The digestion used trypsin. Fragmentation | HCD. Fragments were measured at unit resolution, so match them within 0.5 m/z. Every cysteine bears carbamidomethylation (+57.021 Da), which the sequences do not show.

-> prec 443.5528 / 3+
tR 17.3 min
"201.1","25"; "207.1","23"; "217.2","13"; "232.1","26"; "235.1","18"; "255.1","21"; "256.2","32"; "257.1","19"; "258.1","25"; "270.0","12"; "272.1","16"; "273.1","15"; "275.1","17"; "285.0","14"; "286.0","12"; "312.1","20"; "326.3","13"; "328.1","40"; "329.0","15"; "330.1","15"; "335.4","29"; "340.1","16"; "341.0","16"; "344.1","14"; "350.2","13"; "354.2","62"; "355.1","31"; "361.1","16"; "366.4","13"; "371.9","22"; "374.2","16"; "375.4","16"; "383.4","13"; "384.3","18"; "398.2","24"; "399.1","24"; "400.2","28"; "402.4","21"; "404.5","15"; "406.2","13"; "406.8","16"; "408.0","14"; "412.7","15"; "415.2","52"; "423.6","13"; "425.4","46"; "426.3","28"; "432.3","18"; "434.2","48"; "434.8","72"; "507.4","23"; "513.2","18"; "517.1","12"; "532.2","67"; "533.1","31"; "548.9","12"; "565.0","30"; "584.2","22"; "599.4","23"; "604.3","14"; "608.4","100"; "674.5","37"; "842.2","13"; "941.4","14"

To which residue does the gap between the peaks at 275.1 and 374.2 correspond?
Here the gap is 99.1, a match for valine (V) with its residue mass of 99.1.

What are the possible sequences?
LSDSDHSGGVVQK
Confidence: secure

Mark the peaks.
275.1 → y2
374.2 → y3
674.5 → y7
507.4 → y10²⁺
565.0 → y11²⁺
608.4 → y12²⁺
201.1 → b2
328.1 → b6²⁺
371.9 → b7²⁺
258.1 → y2-NH3
406.2 → y8²⁺ or y12³⁺

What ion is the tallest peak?
m/z 608.4 corresponds to y12²⁺, i.e. the last 12 residues (SDSDHSGGVVQK), charge 2+.